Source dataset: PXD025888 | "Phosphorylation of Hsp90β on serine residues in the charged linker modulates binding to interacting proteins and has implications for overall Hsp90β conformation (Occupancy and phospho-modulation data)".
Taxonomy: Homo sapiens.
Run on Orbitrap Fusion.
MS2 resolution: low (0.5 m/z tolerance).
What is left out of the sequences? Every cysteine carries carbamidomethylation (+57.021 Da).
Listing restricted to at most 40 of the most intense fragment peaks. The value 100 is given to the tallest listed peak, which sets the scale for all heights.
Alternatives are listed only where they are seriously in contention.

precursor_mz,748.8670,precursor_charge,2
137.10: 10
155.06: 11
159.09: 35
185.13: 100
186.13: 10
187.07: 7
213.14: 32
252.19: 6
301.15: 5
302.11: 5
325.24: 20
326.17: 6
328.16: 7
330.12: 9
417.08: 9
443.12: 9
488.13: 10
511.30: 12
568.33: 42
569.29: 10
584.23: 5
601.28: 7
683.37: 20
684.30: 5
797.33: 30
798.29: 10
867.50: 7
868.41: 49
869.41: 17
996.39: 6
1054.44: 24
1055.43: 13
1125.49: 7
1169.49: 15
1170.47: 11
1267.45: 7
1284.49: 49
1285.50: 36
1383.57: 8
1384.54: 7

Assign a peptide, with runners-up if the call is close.
#1 IVDDWANDGWGLK(+8) (99%)

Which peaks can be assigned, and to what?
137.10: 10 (y1-H2O)
155.06: 11 (y1)
159.09: 35 (W immonium)
185.13: 100 (a2)
186.13: 10 (n/a)
187.07: 7 (n/a)
213.14: 32 (b2)
252.19: 6 (n/a)
301.15: 5 (n/a)
302.11: 5 (n/a)
325.24: 20 (y3)
326.17: 6 (n/a)
328.16: 7 (b3)
330.12: 9 (n/a)
417.08: 9 (n/a)
443.12: 9 (b4)
488.13: 10 (n/a)
511.30: 12 (y4)
568.33: 42 (y5)
569.29: 10 (y5 13C)
584.23: 5 (n/a)
601.28: 7 (a5)
683.37: 20 (y6)
684.30: 5 (y6 13C)
797.33: 30 (y7)
798.29: 10 (y7 13C)
867.50: 7 (n/a)
868.41: 49 (y8)
869.41: 17 (y8 13C)
996.39: 6 (n/a)
1054.44: 24 (y9)
1055.43: 13 (y9 13C)
1125.49: 7 (n/a)
1169.49: 15 (y10)
1170.47: 11 (y10 13C)
1267.45: 7 (y11-NH3)
1284.49: 49 (y11)
1285.50: 36 (y11 13C)
1383.57: 8 (y12)
1384.54: 7 (y12 13C)

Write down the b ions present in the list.
b2, b3 and b4.

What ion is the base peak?
m/z 185.13 is assigned as a2, that is, the first 2 residues (IV), charge 1+, minus CO.